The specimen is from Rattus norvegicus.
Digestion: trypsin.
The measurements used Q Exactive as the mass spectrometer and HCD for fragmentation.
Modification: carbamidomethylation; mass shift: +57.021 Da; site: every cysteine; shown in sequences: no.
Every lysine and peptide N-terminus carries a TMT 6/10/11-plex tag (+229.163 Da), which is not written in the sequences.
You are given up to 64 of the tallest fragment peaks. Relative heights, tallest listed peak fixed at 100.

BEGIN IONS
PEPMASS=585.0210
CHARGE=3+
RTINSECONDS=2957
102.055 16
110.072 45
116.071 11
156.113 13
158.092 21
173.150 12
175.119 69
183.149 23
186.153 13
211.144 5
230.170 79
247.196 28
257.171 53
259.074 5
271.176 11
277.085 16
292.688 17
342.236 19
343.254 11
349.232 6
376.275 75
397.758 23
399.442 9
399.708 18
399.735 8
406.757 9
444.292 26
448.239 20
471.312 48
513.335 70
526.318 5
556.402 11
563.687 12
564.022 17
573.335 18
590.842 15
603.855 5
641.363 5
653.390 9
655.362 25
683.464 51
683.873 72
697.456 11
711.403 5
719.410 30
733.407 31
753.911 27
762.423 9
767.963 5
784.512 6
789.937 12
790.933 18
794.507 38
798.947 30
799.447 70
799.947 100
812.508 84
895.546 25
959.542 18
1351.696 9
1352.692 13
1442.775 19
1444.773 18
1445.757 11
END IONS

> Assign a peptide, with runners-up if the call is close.
LQLVEM(ox)PLAHK - secure

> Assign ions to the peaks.
y1	376.275
y2	513.335
y2++	257.171
y3++	292.688
y4	697.456
y4++	349.232
y5	794.507
y5++	397.758
b1	343.254
b2	471.312
b4	683.464
b5	812.508
b6	959.542
b6-CH4SO	895.546
a3	556.402
a5	784.512
precursor-CH4SO+++	563.687
E immonium	102.055
H immonium	110.072
whole tag	230.170
precursor-CH4SO+++ iso1	564.022

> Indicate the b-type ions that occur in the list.
b1, b2, b4, b5 and b6.

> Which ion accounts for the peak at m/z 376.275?
mz=376.275; ion=y1; description=the last residue (K), charge 1+

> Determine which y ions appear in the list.
y1, y2, y3, y4 and y5.

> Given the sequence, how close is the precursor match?
Taking 585.0197 as the calculated m/z, the error equals +2.2 ppm.